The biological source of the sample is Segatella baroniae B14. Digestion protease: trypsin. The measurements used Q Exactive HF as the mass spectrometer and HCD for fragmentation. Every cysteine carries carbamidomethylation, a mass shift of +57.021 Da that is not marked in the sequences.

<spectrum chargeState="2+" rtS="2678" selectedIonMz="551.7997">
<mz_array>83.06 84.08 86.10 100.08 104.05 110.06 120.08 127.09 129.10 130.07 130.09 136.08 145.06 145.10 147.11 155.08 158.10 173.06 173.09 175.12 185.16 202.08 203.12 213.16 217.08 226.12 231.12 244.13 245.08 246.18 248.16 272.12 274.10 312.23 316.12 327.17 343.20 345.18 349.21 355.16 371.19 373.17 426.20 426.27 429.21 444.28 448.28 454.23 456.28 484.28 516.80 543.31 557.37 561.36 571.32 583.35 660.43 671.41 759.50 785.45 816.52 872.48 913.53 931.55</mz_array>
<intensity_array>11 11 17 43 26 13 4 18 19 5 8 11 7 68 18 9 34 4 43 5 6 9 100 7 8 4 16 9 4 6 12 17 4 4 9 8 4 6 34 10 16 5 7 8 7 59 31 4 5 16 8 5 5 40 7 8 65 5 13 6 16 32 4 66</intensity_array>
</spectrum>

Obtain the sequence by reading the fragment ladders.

With a charge of 2+, the precursor at m/z 551.7997 amounts to 1101.585 Da as a neutral molecule.

y ladder, starting at 19.018 for water plus a proton, read from the C-terminus:
y1 147.11: +128.09 = K
y2 246.18: +99.07 = V
y4 444.28: +198.10 = possibly P + T (order not shown)
y5 557.37: +113.09 = L/I
y6 671.41: +114.04 = N
y7 785.45: +114.04 = N
y8 872.48: +87.03 = S
Last y -> MH+ (whole peptide): 230.11 = possibly M + V (order not shown)

Reading, N- to C-terminus: [230.11]SNNL[198.10]VK (unresolved stretches are given as masses). Mass does not tell L from I, so L stands for either.

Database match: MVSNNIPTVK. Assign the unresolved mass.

- MV: calculated 230.109, observed 230.11
- PT: calculated 198.100, observed 198.10
Calculated mass 1101.585 Da; observed 1101.585 Da.

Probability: 0.99
Explained peaks:
m/z 147.11: y1
m/z 246.18: y2
m/z 444.28: y4
m/z 557.37: y5
m/z 671.41: y6
m/z 785.45: y7
m/z 872.48: y8
m/z 231.12: b2
m/z 129.10: y1-H2O
m/z 130.09: y1-NH3
m/z 426.27: y4-H2O
m/z 203.12: a2
m/z 316.12: internal SNN
m/z 429.21: internal SNNI
m/z 84.08: immonium K-NH3
m/z 86.10: immonium L/I
m/z 104.05: immonium M